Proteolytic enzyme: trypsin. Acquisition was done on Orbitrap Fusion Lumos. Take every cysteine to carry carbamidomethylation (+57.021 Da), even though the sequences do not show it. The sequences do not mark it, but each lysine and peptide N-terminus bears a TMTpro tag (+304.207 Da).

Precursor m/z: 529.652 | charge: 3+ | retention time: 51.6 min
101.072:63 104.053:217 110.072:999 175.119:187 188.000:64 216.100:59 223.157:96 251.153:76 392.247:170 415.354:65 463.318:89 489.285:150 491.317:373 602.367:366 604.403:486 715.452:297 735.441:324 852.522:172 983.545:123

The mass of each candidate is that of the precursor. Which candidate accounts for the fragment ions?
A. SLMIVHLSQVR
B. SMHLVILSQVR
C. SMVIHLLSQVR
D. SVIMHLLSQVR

D

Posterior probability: 99%
Fragment matches: 101.072 immonium Q | 104.053 immonium M | 110.072 immonium H | 175.119 y1 | 216.100 int(SQ) | 223.157 int(HL-CO) | 251.153 int(HL) | 392.247 b1 | 463.318 a2 | 489.285 y4 | 491.317 b2 | 602.367 y5 | 604.403 b3 | 715.452 y6 | 735.441 b4 | 983.545 y8